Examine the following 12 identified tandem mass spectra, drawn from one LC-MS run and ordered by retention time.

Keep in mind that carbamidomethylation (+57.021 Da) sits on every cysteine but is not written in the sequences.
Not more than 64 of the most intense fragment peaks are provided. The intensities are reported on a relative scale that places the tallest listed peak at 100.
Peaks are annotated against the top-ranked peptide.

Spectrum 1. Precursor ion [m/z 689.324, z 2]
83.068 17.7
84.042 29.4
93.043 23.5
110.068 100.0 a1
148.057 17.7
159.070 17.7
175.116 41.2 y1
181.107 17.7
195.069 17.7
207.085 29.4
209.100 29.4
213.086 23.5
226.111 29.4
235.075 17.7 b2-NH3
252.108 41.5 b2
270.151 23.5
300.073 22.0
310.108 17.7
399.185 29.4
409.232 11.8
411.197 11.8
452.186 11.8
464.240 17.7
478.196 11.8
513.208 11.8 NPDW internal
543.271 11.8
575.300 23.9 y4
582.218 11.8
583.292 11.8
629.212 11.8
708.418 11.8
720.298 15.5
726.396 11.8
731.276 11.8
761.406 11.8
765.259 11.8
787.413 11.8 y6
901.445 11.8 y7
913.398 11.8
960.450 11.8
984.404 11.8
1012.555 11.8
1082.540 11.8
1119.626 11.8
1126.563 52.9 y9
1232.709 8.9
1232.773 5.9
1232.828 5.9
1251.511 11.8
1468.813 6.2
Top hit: HNPQNPDWVDR (0.90)

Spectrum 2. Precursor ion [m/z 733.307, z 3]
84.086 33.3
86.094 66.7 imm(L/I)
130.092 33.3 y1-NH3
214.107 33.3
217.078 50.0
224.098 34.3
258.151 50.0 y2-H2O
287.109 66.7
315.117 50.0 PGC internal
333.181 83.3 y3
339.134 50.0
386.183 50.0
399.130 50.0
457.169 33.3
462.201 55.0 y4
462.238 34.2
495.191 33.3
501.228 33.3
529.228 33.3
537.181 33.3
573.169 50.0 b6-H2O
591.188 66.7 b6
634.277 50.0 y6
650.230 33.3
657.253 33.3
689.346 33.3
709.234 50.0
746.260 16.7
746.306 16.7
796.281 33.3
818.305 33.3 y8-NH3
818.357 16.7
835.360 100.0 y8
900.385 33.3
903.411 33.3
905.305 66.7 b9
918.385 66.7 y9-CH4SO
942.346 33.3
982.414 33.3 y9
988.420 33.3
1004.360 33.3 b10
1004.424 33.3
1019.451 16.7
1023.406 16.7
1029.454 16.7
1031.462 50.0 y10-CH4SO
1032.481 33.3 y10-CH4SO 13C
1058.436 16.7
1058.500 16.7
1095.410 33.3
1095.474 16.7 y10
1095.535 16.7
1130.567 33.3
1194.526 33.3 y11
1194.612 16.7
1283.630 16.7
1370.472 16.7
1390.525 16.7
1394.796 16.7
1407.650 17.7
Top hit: SGTDDDPGCVVIM[Oxidation]SNGDEGEK (0.90)

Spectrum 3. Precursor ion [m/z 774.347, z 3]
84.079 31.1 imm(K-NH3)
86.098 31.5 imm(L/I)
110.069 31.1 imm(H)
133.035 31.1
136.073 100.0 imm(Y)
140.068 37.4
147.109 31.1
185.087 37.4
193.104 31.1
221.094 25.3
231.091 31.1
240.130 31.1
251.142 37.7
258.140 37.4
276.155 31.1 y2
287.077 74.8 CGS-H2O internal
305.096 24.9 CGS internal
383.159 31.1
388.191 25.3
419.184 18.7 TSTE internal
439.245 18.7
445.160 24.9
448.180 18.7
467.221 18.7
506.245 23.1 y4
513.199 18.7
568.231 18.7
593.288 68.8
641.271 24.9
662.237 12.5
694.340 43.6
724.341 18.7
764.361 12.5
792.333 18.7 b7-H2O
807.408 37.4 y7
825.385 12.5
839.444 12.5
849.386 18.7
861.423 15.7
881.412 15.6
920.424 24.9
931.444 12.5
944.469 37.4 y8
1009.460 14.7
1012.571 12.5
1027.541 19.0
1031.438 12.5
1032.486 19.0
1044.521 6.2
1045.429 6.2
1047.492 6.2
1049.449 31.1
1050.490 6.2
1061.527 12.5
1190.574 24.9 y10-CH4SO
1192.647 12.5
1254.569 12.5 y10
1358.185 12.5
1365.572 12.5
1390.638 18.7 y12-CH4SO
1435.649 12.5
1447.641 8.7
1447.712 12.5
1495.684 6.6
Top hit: QTYCGSIGAEYM[Oxidation]HITSTEEK (0.90)

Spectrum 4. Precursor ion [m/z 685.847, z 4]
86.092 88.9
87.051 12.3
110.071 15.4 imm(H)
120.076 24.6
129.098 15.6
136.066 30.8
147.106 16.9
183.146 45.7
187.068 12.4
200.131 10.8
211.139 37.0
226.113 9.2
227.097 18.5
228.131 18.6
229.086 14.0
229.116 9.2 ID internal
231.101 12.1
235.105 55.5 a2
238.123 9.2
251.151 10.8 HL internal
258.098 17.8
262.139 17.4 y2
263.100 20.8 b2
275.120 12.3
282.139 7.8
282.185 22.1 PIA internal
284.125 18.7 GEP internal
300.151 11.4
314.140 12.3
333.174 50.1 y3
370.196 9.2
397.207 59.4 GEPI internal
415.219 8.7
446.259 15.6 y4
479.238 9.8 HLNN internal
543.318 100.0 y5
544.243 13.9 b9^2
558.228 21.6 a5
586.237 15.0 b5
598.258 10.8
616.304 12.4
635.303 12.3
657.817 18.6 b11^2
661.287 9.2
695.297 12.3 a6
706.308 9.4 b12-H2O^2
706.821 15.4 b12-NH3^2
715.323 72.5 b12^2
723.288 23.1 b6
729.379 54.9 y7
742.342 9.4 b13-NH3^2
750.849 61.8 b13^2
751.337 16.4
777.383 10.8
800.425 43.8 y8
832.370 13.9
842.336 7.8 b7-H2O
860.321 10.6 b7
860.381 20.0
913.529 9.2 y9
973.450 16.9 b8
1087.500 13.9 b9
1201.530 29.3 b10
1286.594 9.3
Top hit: DFEGHHHLNNIDAVINLAGEPIADK with an M+1 precursor (0.90)

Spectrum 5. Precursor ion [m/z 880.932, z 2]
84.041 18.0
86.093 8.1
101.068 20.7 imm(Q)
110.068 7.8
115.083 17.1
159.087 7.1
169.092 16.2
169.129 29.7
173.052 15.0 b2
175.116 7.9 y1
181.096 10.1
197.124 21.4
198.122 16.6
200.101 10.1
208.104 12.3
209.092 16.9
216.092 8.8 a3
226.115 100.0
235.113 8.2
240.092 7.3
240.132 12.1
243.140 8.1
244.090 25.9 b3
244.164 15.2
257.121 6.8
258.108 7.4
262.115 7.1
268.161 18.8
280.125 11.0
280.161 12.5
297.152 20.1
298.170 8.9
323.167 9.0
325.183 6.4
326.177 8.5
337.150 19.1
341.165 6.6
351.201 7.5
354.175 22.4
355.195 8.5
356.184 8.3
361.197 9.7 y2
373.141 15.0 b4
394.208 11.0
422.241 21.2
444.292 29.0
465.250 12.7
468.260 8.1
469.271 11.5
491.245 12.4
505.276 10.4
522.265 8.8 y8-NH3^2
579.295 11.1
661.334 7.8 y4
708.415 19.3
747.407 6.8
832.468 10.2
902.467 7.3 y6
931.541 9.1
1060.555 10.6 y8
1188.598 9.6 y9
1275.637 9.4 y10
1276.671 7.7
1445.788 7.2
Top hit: DGAEISQGTIQNWWR (0.98)

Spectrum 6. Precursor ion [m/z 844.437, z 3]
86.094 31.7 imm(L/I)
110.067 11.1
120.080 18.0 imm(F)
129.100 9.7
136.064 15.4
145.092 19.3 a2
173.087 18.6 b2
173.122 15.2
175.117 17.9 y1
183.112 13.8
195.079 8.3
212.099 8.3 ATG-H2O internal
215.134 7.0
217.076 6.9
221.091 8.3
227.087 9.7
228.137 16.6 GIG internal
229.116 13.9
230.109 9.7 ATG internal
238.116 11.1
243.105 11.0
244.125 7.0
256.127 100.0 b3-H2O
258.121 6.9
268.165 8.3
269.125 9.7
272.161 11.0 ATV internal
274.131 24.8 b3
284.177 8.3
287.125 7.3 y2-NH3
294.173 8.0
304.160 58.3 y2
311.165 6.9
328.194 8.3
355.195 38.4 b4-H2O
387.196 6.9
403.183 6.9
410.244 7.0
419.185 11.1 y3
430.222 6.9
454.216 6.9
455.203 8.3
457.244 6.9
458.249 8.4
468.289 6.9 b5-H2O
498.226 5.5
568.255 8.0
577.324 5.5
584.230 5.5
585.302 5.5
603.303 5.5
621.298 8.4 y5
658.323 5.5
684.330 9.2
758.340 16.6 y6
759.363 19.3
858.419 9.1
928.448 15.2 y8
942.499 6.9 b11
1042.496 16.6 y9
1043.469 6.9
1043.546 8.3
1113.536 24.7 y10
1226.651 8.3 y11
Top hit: TATVIATGIGGFSEIANAVHTTDER (0.99)

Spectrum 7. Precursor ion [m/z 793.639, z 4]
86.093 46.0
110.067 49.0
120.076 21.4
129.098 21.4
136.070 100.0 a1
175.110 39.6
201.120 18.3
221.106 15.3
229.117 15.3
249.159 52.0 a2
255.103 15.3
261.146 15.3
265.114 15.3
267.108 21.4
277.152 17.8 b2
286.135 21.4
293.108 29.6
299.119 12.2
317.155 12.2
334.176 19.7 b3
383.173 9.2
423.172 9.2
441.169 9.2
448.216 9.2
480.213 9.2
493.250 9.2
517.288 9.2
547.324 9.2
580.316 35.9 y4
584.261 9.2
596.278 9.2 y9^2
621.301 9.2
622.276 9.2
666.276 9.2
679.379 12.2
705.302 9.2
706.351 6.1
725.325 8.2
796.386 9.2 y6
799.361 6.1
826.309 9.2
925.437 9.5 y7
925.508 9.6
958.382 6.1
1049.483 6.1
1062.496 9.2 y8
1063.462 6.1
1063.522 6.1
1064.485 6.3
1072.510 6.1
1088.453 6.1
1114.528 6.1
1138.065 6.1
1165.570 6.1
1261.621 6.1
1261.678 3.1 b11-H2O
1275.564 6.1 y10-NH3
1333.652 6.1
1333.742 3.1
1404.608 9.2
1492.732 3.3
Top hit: YLGVLLYDADRIEEAASTEHETDLYER (0.90)

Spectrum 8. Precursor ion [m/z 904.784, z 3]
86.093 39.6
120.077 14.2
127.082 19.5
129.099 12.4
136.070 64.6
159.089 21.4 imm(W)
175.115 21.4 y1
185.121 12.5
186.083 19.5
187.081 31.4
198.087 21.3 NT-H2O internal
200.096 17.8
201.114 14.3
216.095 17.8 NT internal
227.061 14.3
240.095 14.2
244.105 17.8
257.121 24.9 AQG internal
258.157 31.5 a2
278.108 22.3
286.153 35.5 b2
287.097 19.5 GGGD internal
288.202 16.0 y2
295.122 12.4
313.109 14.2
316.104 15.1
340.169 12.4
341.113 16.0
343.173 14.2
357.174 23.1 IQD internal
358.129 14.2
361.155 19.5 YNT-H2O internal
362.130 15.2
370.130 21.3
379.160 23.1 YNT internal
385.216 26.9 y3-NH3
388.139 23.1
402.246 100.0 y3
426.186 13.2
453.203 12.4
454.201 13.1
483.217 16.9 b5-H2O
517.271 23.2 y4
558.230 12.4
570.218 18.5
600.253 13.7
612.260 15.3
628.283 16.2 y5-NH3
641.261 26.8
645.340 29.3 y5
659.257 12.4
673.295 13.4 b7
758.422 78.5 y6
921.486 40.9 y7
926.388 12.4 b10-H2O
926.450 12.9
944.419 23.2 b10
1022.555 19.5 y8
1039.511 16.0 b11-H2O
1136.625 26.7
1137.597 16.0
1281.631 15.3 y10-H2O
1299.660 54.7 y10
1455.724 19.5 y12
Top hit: VWTGGGDEAALAQGVYNTYIQDNLR with an M+1 precursor (0.90)

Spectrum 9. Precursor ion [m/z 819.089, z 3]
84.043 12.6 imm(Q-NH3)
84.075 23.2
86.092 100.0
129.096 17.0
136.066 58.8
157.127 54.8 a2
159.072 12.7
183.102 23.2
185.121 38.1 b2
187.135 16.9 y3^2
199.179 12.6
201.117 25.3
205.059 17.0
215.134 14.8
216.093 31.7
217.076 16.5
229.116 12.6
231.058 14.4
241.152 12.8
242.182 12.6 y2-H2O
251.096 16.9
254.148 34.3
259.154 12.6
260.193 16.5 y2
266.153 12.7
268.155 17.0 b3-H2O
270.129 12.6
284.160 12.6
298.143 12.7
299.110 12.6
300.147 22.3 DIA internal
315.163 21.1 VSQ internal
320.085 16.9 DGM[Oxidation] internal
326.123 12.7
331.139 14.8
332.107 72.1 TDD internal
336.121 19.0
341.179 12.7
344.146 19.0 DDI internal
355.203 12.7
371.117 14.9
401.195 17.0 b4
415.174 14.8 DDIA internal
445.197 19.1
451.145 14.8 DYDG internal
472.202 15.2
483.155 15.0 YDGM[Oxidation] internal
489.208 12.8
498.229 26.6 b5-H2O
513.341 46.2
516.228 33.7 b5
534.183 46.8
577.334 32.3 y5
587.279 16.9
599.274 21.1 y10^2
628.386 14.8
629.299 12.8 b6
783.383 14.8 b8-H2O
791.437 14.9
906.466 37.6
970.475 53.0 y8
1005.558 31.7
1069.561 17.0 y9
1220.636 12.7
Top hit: AITDDIATLSAVSQVDYDGM[Oxidation]ILK (0.90)

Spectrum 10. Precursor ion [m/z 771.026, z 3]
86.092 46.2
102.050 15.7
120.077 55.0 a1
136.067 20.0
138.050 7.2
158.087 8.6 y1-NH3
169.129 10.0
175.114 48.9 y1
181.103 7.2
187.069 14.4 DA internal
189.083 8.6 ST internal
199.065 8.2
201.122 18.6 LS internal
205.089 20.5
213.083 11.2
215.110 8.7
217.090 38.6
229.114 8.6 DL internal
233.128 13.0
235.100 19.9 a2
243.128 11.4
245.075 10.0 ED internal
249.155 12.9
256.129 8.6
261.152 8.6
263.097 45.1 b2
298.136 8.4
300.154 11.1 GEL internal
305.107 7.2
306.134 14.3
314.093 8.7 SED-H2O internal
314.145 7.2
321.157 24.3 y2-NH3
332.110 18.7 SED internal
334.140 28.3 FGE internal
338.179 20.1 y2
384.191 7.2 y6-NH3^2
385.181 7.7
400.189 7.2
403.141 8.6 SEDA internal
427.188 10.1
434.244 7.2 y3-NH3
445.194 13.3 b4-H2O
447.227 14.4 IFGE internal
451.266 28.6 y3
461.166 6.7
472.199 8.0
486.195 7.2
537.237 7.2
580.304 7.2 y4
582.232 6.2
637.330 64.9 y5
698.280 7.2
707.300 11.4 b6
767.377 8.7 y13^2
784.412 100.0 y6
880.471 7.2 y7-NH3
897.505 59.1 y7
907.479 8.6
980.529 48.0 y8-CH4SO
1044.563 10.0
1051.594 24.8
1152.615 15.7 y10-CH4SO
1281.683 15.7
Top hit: FDLSEDASTETAM[Oxidation]IFGELYR (0.99)

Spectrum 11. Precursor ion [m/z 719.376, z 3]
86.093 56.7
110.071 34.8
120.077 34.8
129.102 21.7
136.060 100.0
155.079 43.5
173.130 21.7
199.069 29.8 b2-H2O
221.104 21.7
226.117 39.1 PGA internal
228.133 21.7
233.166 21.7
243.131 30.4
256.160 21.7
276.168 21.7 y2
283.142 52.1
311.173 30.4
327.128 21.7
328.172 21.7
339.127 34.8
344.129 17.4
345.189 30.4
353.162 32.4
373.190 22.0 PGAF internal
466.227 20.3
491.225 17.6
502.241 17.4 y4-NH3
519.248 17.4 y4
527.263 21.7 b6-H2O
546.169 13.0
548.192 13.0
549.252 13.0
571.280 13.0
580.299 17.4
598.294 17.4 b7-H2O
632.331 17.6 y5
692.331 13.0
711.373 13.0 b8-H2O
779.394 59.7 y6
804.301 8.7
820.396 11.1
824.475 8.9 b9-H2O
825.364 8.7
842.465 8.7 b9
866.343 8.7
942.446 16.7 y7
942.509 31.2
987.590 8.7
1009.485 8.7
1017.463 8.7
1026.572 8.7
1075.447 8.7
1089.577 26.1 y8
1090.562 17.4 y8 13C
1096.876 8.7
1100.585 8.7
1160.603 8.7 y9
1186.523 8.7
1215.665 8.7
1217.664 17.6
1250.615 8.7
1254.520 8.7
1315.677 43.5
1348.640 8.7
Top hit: ESGTVAALLPGAFYFLNETR (0.90)

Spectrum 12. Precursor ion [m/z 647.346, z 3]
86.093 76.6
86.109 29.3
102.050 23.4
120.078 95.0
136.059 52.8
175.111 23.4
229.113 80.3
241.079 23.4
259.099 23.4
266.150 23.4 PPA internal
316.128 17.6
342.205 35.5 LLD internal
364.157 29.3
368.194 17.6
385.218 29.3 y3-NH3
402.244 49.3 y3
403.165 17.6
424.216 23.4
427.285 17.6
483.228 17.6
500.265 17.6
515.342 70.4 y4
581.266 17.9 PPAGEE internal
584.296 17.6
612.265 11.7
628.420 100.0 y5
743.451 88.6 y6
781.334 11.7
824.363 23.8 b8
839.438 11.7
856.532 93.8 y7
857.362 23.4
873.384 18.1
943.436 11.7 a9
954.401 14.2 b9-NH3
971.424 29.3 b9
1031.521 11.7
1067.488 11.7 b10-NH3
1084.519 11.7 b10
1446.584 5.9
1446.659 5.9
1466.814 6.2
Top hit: NPPAGEEEFLLDLLINR (0.90)

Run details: The proteins had been digested by trypsin.